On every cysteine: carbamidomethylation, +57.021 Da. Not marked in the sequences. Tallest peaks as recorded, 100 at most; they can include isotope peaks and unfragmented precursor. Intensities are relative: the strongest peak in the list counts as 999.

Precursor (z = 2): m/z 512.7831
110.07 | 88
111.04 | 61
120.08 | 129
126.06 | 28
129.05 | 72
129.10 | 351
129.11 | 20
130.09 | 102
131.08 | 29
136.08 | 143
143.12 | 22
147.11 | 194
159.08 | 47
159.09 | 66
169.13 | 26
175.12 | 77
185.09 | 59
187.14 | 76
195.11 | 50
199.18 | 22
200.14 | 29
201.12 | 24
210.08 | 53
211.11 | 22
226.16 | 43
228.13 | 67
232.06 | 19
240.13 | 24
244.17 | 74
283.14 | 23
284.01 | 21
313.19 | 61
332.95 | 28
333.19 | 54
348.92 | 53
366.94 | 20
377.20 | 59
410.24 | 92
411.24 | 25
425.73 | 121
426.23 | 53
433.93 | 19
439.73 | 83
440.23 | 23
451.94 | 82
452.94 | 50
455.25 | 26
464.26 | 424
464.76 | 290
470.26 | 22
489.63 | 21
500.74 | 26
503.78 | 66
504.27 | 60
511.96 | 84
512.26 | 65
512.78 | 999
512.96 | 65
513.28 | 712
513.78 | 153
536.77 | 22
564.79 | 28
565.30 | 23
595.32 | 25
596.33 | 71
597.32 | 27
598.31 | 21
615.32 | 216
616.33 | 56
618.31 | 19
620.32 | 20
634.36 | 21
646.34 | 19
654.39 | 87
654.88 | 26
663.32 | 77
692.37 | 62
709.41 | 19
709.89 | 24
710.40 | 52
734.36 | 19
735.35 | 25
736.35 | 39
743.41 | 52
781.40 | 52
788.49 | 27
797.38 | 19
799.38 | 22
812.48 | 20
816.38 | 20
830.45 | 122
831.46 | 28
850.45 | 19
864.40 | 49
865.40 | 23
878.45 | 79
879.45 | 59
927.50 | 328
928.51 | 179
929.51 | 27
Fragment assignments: 147.11 y1, 333.19 y2, 615.32 y5, 830.45 y7, 927.50 y8, 464.26 y8++, 195.11 b2, 410.24 b4, 692.37 b7, 878.45 b8, 439.73 b8++, 129.10 y1-H2O, 130.09 y1-NH3, 455.25 y8-H2O++, 850.45 a8, 503.78 precursor-H2O++, 512.78 precursor++, 283.14 PNA internal, 313.19 PSK internal, 595.32 PSKPNA internal, 159.09 imm W, 411.24 b4 iso1, 440.23 b8++ iso1, 464.76 y8++ iso1, 513.28 precursor++ iso1, 513.78 precursor++ iso2, 616.33 y5 iso1, 831.46 y7 iso1, 879.45 b8 iso1, 928.51 y8 iso1, 929.51 y8 iso2
Peptide call: PPSKPNAWK
Estimated confidence: near certain, 99%
Elemental formula: C48H73N13O12
Calculated mass: 1023.5502 Da
Error: +1.4 ppm
Explained intensity: 62%
Neutral mass: 1023.552 Da
Order taken from the database: S3-K4, P5-A7

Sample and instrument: The sample comes from Homo sapiens. Fragmentation was done with HCD.